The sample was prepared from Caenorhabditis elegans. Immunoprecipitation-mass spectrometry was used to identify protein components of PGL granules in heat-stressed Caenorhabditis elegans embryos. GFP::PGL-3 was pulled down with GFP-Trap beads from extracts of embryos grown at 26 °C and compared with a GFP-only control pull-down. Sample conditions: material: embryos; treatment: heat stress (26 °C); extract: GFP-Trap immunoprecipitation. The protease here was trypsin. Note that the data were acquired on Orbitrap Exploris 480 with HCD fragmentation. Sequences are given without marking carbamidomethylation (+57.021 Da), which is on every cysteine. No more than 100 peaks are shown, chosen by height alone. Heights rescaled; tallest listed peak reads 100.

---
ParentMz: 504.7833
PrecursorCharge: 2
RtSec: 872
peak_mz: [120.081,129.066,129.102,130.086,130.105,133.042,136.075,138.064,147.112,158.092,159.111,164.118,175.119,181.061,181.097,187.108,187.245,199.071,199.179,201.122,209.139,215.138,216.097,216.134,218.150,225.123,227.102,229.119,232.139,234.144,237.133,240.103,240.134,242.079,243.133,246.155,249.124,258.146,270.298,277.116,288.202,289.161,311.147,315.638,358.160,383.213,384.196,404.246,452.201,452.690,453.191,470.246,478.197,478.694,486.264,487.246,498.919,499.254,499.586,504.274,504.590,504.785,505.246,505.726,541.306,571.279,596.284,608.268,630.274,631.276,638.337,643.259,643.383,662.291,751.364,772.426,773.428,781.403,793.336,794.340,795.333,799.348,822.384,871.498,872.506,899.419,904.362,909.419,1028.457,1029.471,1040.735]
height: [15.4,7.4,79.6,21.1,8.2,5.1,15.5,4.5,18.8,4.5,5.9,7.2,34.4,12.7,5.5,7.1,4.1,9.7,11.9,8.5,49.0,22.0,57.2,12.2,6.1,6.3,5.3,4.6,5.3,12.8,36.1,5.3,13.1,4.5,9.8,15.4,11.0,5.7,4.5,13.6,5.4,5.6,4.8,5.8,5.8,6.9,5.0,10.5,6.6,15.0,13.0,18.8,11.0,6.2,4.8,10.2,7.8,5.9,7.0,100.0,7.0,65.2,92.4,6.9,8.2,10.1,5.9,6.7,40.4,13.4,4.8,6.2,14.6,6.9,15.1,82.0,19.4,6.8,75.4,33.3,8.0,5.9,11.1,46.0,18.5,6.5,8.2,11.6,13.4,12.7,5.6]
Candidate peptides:
1) HVENQIIR [firm, 99%]
Modifications: none | Elemental formula: C43H73N15O13 | Calculated monoisotopic mass: 1007.5512 Da | Precursor error: +0.8 ppm | Intensity explained: 21% | Backbone bonds with an ion: 6 of 7
Fragment ions: 175.119: y1 +R, 288.202: y2 +I, 643.383: y5 +NQI, 772.426: y6 +E, 871.498: y7 +V, 237.133: b2 +HV, 608.268: b5 +ENQ, 158.092: y1-NH3, 209.139: a2, 773.428: y6 iso1, 872.506: y7 iso1